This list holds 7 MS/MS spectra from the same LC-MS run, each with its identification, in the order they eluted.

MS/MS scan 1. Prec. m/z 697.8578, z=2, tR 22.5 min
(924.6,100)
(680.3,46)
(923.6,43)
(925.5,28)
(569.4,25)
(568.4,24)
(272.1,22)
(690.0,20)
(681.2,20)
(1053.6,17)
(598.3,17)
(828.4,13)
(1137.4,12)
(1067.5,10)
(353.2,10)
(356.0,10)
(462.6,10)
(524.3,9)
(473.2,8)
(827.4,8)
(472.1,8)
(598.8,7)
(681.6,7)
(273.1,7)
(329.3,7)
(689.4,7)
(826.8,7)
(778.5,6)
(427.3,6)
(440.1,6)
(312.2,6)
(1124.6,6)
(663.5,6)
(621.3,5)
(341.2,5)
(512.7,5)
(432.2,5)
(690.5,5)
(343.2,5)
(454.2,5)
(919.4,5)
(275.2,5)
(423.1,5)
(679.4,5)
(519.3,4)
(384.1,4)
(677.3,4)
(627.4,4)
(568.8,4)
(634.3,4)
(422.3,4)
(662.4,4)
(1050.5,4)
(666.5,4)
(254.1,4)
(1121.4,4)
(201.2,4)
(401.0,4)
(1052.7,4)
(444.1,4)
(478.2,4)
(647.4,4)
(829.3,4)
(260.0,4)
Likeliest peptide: AEAAEPEEPPVKK
Match probability: 0.99
Could also be: n/a
Modified residues: none; Elemental formula: C61H99N15O22; Share of listed intensity explained: 55%; Bonds covered: 8 of 12; Protein match: NAD(P)(+)--arginine ADP-ribosyltransferase (AB1Y20_013272, A0AB34IL50)
Fragment ions: y2 (275.2), y5 (568.4), y8 (923.6), y8++ (462.6), y9 (1052.7), y11++ (598.3), b2 (201.2), b3 (272.1), b4 (343.2), b5 (472.1), b6 (569.4), b8 (827.4), b9 (924.6), b3-H2O (254.1), b7-H2O (680.3), b7-H2O isotope (681.2), b9 isotope (925.5)

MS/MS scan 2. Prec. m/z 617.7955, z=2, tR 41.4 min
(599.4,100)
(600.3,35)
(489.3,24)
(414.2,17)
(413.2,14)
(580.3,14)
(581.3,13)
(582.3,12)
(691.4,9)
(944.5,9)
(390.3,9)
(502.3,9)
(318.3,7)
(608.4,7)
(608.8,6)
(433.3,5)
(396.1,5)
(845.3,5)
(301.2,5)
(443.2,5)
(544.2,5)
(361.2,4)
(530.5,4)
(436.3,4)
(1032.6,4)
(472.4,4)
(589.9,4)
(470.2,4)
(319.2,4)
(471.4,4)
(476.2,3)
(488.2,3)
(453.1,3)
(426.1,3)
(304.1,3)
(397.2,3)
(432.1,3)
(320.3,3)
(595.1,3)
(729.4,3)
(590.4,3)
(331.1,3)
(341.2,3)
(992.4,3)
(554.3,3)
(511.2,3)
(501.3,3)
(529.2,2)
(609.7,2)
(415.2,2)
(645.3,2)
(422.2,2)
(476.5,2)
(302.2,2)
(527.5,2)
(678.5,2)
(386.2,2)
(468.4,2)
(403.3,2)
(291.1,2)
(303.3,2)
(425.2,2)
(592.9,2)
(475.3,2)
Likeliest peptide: TANEGATTVVSGAG
Match probability: 0.90
Could also be: n/a
Modified residues: none; Elemental formula: C49H83N15O22; Share of listed intensity explained: 16%; Bonds covered: 5 of 13; Protein match: Uncharacterized protein (AB1Y20_010262, A0AB34K8E2)
Fragment ions: y4 (291.1), y5 (390.3), y6 (489.3), y7 (590.4), y8 (691.4), b6 (544.2), b7 (645.3), b9 (845.3), b10 (944.5)

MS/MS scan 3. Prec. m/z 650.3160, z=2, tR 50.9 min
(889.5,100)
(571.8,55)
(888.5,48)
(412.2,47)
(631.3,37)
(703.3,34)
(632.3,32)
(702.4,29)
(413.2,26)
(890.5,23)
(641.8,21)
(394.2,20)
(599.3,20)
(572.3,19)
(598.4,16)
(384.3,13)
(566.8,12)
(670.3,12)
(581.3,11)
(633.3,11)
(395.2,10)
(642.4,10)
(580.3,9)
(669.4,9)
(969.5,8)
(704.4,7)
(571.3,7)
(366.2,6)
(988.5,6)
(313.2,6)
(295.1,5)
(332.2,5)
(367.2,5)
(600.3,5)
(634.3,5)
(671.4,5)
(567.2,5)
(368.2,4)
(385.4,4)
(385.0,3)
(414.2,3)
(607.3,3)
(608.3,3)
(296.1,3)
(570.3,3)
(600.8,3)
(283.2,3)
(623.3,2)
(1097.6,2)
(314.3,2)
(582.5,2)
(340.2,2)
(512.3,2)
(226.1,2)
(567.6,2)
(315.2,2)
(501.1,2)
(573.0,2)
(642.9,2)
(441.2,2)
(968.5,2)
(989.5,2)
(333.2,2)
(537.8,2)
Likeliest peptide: TGPGVWAPSDQGK
Match probability: 0.99
Could also be: n/a
Modified residues: none; Elemental formula: C57H86N16O19; Share of listed intensity explained: 35%; Bonds covered: 6 of 12; Protein match: Uncharacterized protein (AB1Y20_019981, A0AB34JTT7)
Fragment ions: y3 (332.2), y6 (631.3), y7 (702.4), y8 (888.5), y11++ (571.3), b4 (313.2), b5 (412.2), b6 (598.4), b7 (669.4), b10 (968.5), y9-H2O (969.5), b4-H2O (295.1), b5-H2O (394.2), b6-H2O (580.3), a5 (384.3), a6 (570.3)

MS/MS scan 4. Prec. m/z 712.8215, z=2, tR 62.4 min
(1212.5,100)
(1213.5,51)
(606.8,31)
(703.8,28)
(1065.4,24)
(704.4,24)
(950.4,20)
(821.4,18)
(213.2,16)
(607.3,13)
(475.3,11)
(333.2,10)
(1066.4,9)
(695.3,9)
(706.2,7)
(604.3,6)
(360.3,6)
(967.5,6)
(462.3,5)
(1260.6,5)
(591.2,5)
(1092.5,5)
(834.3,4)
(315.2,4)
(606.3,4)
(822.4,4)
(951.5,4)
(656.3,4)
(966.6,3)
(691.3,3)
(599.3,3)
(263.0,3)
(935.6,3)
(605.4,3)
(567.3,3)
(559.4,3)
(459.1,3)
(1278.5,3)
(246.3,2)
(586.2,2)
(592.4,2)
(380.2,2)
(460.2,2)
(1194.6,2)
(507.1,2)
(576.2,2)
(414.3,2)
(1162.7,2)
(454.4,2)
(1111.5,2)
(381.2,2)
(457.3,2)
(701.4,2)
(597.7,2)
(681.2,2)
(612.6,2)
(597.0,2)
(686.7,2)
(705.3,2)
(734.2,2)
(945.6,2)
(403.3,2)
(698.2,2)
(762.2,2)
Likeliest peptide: IVFDEDDEESVK
Match probability: 0.99
Could also be: n/a
Modified residues: none; Elemental formula: C61H93N13O26; Share of listed intensity explained: 76%; Bonds covered: 10 of 11; Protein match: Carbamoyl-phosphate synthase (glutamine-hydrolyzing) (AB1Y20_015083, A0AB34JXG6)
Fragment ions: y2 (246.3), y3 (333.2), y4 (462.3), y5 (591.2), y7 (821.4), y8 (950.4), y9 (1065.4), y10 (1212.5), y10++ (606.8), y11++ (656.3), b2 (213.2), b3 (360.3), b4 (475.3), b5 (604.3), b7 (834.3), b9 (1092.5), b11 (1278.5), y3-H2O (315.2), y10-H2O (1194.6), b4-H2O (457.3), b5-H2O (586.2), b6-H2O (701.4), b11-H2O (1260.6), a6 (691.3), p-H2O++ (703.8), y5 isotope (592.4), b5 isotope (605.4), y7 isotope (822.4), y8 isotope (951.5), y9 isotope (1066.4), y10 isotope (1213.5)

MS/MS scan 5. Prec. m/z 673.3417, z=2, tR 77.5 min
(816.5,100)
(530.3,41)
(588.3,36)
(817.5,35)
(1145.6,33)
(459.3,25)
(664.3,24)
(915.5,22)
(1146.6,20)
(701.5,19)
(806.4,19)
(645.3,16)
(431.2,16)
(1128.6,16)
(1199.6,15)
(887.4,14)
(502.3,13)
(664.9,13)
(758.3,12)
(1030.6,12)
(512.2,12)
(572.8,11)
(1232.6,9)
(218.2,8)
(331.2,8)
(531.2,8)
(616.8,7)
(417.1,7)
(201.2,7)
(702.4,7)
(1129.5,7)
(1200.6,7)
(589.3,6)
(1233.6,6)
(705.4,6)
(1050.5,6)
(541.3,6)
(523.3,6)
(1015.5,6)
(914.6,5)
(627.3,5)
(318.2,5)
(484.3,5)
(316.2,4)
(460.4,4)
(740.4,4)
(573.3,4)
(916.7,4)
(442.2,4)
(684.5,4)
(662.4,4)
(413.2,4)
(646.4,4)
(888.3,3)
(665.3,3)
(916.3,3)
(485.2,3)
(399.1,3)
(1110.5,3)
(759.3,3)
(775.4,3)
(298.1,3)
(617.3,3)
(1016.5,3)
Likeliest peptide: LSDDVDLEQIAK
Match probability: 0.99
Could also be: n/a
Modified residues: none; Elemental formula: C57H96N14O23; Share of listed intensity explained: 83%; Bonds covered: 11 of 11; Protein match: Cell division cycle protein 48 (AB1Y20_016926, A0AB34ICJ4)
Fragment ions: y2 (218.2), y3 (331.2), y4 (459.3), y5 (588.3), y6 (701.5), y7 (816.5), y8 (915.5), y9 (1030.6), y10 (1145.6), y10++ (573.3), y11 (1232.6), y11++ (616.8), b3 (316.2), b4 (431.2), b5 (530.3), b6 (645.3), b7 (758.3), b8 (887.4), b9 (1015.5), b10 (1128.6), b11 (1199.6), b3-H2O (298.1), b4-H2O (413.2), b5-H2O (512.2), b6-H2O (627.3), b7-H2O (740.4), b10-H2O (1110.5), a5 (502.3), p-H2O++ (664.3), y4 isotope (460.4), b5 isotope (531.2), y5 isotope (589.3), b6 isotope (646.4), y6 isotope (702.4), b7 isotope (759.3), y7 isotope (817.5), b8 isotope (888.3), y8 isotope (916.3), b9 isotope (1016.5), b10 isotope (1129.5), y10 isotope (1146.6), b11 isotope (1200.6), y11 isotope (1233.6)

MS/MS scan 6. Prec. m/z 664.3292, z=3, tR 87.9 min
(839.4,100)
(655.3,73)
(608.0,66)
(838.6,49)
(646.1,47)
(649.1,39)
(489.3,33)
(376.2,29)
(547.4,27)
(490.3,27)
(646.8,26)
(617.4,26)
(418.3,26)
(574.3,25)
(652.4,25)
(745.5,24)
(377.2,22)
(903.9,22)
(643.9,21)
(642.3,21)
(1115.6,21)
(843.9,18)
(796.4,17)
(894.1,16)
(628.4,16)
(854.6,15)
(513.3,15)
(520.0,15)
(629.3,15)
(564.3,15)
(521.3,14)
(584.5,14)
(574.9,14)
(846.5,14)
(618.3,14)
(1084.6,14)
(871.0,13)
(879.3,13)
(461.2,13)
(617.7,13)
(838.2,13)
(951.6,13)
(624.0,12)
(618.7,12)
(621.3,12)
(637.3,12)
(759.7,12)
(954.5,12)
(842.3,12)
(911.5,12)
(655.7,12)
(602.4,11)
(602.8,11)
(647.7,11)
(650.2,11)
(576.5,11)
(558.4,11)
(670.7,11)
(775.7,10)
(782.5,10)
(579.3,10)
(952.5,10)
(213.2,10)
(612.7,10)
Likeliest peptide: GLETGSSLVEDDQLELASK
Match probability: 0.90
Could also be: n/a
Modified residues: none; Elemental formula: C83H139N21O35; Share of listed intensity explained: 11%; Bonds covered: 6 of 18; Protein match: Phosphoglycerate kinase (AB1Y20_022475, A0AB34JJ34)
Fragment ions: y4 (418.3), y5 (547.4), y10++ (574.3), y11++ (624.0), y16++ (846.5), b8 (745.5), b12++ (602.4)

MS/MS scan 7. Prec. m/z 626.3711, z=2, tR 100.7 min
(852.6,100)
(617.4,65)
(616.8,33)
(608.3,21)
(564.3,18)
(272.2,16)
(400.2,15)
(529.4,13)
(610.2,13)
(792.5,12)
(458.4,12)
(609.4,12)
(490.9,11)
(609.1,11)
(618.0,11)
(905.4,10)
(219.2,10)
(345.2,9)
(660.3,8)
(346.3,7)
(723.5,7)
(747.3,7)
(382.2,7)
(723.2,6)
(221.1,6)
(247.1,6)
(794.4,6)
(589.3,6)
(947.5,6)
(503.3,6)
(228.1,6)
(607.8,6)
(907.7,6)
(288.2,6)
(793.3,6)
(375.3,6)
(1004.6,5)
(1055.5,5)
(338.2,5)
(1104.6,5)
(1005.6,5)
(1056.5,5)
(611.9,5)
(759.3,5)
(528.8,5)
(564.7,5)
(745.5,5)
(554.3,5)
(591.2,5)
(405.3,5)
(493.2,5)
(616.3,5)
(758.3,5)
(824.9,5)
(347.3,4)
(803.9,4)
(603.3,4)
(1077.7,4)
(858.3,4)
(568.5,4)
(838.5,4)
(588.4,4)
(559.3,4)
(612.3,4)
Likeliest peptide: GDVQPLLALGLR
Match probability: 0.99
Could also be: n/a
Modified residues: none; Elemental formula: C56H98N16O16; Share of listed intensity explained: 47%; Bonds covered: 8 of 11; Protein match: Erythromycin biosynthesis protein CIII-like C-terminal domain-containing protein (AB1Y20_020626, A0AB34JVQ3)
Fragment ions: y2 (288.2), y3 (345.2), y4 (458.4), y5 (529.4), y8 (852.6), y9++ (490.9), b3 (272.2), b4 (400.2), b6 (610.2), b7 (723.5), b8 (794.4), b9 (907.7), b11 (1077.7), b4-H2O (382.2), b10-NH3 (947.5), p-H2O++ (617.4)

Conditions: The sample was taken from Prymnesium parvum. Lyophilized cells lysed in urea/SDS buffer, sonicated, reduced (DTT), alkylated (IAA), trypsin digested; nanoLC C18 (150 mm) 183-min gradient, Orbitrap Fusion positive mode, data-dependent HCD with ion-trap MS2. The sample: strain: 12B1; material: lyophilized cell pellet; extract: tryptic peptides (urea/SDS lysate). Protease for the digest: trypsin. Measured on Orbitrap Fusion (CID). The fragment scans are low resolution (about ±0.5 m/z).